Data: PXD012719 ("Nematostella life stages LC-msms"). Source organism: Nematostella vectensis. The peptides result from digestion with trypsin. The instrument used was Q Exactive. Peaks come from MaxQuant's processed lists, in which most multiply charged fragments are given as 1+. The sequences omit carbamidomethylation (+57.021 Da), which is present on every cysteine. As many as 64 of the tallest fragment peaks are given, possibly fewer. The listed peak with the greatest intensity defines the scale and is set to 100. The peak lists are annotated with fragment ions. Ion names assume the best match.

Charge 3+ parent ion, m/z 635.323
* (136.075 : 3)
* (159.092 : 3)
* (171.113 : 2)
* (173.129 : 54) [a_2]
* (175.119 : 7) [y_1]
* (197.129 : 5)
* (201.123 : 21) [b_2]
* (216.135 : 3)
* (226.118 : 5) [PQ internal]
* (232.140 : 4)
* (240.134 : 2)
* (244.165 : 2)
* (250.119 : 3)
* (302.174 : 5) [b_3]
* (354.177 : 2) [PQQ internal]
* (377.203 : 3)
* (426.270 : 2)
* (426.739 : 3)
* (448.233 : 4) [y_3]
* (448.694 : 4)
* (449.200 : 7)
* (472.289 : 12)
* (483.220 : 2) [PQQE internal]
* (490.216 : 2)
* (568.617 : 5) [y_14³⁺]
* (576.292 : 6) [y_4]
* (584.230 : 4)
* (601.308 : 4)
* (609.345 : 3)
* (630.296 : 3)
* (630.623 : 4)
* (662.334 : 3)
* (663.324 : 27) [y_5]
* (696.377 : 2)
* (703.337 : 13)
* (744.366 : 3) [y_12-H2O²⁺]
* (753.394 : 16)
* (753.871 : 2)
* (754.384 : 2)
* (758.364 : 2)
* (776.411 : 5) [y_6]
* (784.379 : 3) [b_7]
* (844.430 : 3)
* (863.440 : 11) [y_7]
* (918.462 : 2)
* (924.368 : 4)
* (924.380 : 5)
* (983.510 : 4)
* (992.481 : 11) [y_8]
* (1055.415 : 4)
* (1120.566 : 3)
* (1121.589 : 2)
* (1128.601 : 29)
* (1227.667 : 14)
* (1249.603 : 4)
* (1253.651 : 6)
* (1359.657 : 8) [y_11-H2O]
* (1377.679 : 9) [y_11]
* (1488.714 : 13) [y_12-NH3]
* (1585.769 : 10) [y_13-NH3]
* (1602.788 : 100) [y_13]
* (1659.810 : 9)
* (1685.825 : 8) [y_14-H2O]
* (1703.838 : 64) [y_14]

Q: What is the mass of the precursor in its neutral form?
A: From (m/z − 1.00728) × 3 we get 1902.947 Da.

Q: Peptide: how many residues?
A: Number of residues: 16.

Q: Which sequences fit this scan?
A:
1. SITPQQEKESISQCIR	99%